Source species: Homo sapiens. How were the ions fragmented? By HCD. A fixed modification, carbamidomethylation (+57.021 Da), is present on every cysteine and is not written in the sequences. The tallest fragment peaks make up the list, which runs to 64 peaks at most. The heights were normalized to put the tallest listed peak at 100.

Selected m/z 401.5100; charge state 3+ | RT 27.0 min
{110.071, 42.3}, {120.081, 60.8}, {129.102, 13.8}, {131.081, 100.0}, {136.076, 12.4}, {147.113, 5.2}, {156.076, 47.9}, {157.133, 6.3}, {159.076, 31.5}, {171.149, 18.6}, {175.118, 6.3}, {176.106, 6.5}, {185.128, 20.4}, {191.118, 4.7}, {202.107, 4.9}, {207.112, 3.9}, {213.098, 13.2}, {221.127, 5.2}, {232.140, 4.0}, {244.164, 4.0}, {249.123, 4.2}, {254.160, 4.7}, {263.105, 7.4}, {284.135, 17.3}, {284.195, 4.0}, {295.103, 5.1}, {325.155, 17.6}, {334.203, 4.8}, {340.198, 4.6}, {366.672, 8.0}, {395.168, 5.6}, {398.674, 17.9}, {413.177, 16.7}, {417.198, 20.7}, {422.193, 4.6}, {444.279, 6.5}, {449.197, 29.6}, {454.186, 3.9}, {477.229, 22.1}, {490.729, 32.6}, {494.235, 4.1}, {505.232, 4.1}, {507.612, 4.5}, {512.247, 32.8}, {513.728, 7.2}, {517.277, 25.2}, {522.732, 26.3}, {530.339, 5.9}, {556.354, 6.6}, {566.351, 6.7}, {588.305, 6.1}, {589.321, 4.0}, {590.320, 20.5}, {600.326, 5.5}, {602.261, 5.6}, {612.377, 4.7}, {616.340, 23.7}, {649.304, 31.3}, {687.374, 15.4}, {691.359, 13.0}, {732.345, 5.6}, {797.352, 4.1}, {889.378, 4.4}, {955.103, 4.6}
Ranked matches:
* SAFTM[Oxidation]HVEAGH - highly likely, 90%
Modified residues: oxidation on M5
Theoretical neutral mass: 1201.5186 Da
Matched intensity: 63%
Bond coverage: 9 of 10
Protein match: Zinc finger protein 462 (ZNF462, Q96JM2)
Organism: Homo sapiens
Measured neutral mass: 1201.508 Da
Residues the ladder does not order: S1-A2
Peak annotations:
| m/z | ion |
|---|---|
| 131.081 | a2 |
| 120.081 | F immonium |
| 156.076 | y1 |
| 110.071 | H immonium |
| 512.247 | y5 |
| 490.729 | y9-CH4SO 2+ |
| 159.076 | b2 |
| 649.304 | y6 |
| 449.197 | y8 2+ |
| 522.732 | y9 2+ |
| 417.198 | y8-CH4SO 2+ |
| 398.674 | y7 2+ |
| 325.155 | y6 2+ |
| 284.135 | y3 |
| 413.177 | y4 |
| 213.098 | y2 |
| 366.672 | y7-CH4SO 2+ |
| 513.728 | y9-H2O 2+ |
| 732.345 | y7-CH4SO |
| 395.168 | y4-H2O |
| 221.127 | int FT-CO |
| 249.123 | int FT |
| 494.235 | y5-H2O |